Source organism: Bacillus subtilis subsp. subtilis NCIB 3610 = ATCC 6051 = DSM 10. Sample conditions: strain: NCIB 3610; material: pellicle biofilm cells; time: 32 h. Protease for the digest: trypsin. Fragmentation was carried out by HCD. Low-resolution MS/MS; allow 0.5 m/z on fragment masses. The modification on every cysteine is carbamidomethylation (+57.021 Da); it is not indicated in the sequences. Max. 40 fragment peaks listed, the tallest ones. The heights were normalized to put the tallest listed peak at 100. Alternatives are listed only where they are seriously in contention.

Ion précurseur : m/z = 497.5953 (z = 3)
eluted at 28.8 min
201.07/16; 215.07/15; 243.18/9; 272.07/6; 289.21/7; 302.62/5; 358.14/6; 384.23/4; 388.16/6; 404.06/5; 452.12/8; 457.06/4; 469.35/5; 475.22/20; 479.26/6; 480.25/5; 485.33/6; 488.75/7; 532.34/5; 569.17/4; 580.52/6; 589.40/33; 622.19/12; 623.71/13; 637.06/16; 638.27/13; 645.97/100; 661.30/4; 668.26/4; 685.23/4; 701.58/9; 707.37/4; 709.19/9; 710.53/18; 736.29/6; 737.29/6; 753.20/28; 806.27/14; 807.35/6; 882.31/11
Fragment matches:
  201.07 b2
  272.07 y2-NH3
  289.21 y2
  388.16 y3
  475.22 y4
  532.34 y9++
  589.40 y10++
  622.19 y5
  637.06 y11-H2O++
  645.97 y11++
  668.26 b6-NH3
  685.23 b6
  701.58 y12-H2O++
  709.19 y6
  710.53 y12++
  806.27 y7
  807.35 y7 13C
Match: AELNRTPSFSVNR
Probability correct: 0.99
Other contenders: n/a
Elemental formula: C63H103N21O21; Error: +0.2 ppm; Backbone bonds with an ion: 10 of 12; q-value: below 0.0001; Protein's organism: Bacillus subtilis; Neutral mass: 1489.764 Da; Residues whose order the peaks leave open: R5-T6, N12-R13